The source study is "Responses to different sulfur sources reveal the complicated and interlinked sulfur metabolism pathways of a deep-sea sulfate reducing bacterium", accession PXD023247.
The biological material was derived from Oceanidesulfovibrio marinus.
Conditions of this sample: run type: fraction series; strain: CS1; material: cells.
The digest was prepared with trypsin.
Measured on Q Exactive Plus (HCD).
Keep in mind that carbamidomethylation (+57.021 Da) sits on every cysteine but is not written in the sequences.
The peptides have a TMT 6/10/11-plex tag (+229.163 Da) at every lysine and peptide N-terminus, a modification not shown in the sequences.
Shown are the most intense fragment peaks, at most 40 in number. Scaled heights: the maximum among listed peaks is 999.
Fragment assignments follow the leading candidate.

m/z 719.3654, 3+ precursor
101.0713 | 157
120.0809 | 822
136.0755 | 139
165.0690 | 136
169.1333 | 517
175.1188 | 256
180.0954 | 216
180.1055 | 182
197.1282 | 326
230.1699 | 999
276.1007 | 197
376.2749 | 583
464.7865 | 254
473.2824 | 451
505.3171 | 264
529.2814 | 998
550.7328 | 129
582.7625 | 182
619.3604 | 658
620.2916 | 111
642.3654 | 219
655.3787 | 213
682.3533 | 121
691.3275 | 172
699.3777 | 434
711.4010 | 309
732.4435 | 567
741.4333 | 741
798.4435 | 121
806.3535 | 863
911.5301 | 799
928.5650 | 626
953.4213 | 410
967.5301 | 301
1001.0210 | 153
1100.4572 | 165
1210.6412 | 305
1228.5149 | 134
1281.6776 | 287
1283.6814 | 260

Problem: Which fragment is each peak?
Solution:
230.1699 → whole tag
806.3535 → b6
120.0809 → immonium F
911.5301 → y6-NH3
619.3604 → y3
928.5650 → y6
376.2749 → y1
732.4435 → y4
169.1333 → internal-PV-CO
953.4213 → b7
197.1282 → internal-PV
505.3171 → y2
464.7865 → y6++
276.1007 → internal-M(+15.99)Q
691.3275 → b5
1100.4572 → b8
101.0713 → immonium Q
1228.5149 → b9
620.2916 → b4

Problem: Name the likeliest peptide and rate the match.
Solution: DMSGADFM(+15.99)QPVLNEK (0.99)